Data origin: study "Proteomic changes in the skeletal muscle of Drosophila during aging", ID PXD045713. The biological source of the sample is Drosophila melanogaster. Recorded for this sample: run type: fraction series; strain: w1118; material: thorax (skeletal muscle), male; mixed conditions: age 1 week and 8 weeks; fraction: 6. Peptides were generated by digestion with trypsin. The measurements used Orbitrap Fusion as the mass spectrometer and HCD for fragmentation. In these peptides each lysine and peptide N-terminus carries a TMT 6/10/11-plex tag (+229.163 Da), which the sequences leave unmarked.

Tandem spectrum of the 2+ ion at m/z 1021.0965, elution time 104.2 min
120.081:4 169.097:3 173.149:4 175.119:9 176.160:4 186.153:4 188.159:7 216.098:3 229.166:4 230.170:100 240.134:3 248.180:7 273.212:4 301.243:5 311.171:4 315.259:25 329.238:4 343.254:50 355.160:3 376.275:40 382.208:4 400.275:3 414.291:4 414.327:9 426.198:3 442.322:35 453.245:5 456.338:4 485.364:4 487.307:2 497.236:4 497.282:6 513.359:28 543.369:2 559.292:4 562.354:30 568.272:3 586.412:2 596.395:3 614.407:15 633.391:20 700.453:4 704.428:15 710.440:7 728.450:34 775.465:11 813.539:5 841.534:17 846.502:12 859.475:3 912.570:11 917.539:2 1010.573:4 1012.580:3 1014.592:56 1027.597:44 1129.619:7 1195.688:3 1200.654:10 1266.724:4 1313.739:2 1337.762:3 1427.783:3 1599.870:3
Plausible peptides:
  LVATNIADPAAAAAWK | high, 99%
Modified residues: only the fixed ones
Molecular formula: C88[13C]8H155N21[15N]2O25
Mass error: +0.5 ppm
Intensity explained: 87%
Bond coverage: 15 of 15
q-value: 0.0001
Organism: Drosophila melanogaster
What each peak is: 169.097 [int. PA] | 216.098 [int. TN] | 230.170 [tag ion] | 240.134 [int. PAA] | 311.171 [int. PAAA] | 315.259 [a1] | 343.254 [b1] | 355.160 [int. ADPA] | 376.275 [y1] | 382.208 [int. PAAAA] | 414.327 [a2] | 442.322 [b2] | 453.245 [int. PAAAAA] | 485.364 [a3] | 513.359 [b3] | 562.354 [y2] | 586.412 [a4] | 596.395 [b4-H2O] | 614.407 [b4] | 633.391 [y3] | 700.453 [a5] | 704.428 [y4] | 710.440 [b5-H2O] | 728.450 [b5] | 775.465 [y5] | 813.539 [a6] | 841.534 [b6] | 846.502 [y6] | 912.570 [b7] | 917.539 [y7] | 1010.573 [b8-NH3] | 1012.580 [precursor-NH3++] | 1014.592 [y8] | 1027.597 [b8] | 1129.619 [y9] | 1195.688 [b10] | 1200.654 [y10] | 1266.724 [b11] | 1313.739 [y11] | 1337.762 [b12] | 1427.783 [y12] | 1599.870 [y14]